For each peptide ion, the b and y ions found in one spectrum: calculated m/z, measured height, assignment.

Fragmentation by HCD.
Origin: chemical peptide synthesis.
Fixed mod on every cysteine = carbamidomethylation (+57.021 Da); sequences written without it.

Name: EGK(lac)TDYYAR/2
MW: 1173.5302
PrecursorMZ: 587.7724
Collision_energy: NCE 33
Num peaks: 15
175.1190 15 y(1)
187.0713 1 b(2)
246.1561 17 y(2)
387.1874 17 b(3)
394.6823 1 y(6)++
409.2194 24 y(3)
488.2351 1 b(4)
494.7404 3 y(7)++
523.2511 1 y(8)++
572.2827 51 y(4)
603.2620 1 b(5)
687.3097 57 y(5)
788.3574 100 y(6)
988.4734 7 y(7)
1045.4949 5 y(8)

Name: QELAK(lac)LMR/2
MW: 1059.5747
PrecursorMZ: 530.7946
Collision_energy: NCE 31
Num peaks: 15
175.1190 100 y(1)
258.1085 7 b(2)
306.1594 10 y(2)
310.1834 2 y(4)++
345.7020 3 y(5)++
371.1925 3 b(3)
419.2435 37 y(3)
442.2296 4 b(4)
443.7388 1 b(7)++
619.3596 36 y(4)
642.3457 1 b(5)
690.3967 32 y(5)
803.4808 20 y(6)
886.4703 1 b(7)
932.5234 3 y(7)

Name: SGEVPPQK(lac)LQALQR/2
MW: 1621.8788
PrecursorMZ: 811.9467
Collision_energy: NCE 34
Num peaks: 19
145.0608 9 b(2)
175.1190 11 y(1)
274.1034 35 b(3)
303.1775 3 y(2)
373.1718 2 b(4)
416.2616 2 y(3)
470.2245 2 b(5)
487.2987 3 y(4)
528.8116 1 y(8)++
577.3380 18 y(9)++
615.3573 5 y(5)
625.8644 100 y(10)++
728.4413 8 y(6)
895.4520 1 b(8)
928.5574 9 y(7)
1008.5360 2 b(9)
1056.6160 3 y(8)
1153.6688 22 y(9)
1250.7216 59 y(10)